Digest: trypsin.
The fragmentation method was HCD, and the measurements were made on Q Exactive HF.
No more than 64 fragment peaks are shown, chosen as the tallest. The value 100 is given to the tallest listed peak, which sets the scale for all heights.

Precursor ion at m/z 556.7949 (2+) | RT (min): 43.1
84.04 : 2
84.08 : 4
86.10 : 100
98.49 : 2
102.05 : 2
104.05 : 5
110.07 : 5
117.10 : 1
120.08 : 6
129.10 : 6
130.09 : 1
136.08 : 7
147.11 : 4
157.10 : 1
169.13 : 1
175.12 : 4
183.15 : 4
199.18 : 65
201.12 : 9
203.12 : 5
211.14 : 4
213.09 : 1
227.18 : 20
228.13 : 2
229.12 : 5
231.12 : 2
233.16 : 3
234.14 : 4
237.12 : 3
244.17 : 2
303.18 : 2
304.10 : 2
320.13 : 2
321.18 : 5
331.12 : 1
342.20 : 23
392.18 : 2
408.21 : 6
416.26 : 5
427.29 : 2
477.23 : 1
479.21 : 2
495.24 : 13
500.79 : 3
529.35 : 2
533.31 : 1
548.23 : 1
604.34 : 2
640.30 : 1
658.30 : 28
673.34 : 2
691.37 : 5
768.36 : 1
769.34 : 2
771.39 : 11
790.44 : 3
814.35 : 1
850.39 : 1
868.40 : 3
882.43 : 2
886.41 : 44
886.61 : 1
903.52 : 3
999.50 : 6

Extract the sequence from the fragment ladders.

The neutral mass of the precursor (m/z 556.7949, 2+) is 1111.575 Da.

y series, reading in from the C-terminus, initial value water plus a proton (19.018):
y1 147.11: +128.09 = K
y2 234.14: +87.03 = S
y3 321.18: +87.04 = S
y4 408.21: +87.03 = S
y5 495.24: +87.03 = S
y6 658.30: +163.06 = Y
y7 771.39: +113.09 = L/I
y8 886.41: +115.02 = D
y9 999.50: +113.09 = L/I
Delta (MH+ - last y): 113.08 = L/I

Take a proton (1.007) as the start and read the b series from the N-terminus:
b2 227.18: +226.17 = a mass that would fit L/I + L/I
b3 342.20: +115.02 = D

The peptide that matches is LLDIYSSSSK, with a calculated mass of 1111.576 Da. Telling L from I takes more than these masses.

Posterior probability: 99%
Peak annotations:
  147.11 y1
  234.14 y2
  321.18 y3
  408.21 y4
  495.24 y5
  658.30 y6
  771.39 y7
  886.41 y8
  999.50 y9
  227.18 b2
  342.20 b3
  129.10 y1-H2O
  130.09 y1-NH3
  477.23 y5-H2O
  868.40 y8-H2O
  199.18 a2
  201.12 int. LD-CO
  229.12 int. LD
  392.18 int. DIY
  479.21 int. DIYS
  84.08 imm(K-NH3)
  86.10 imm(L/I)
  136.08 imm(Y)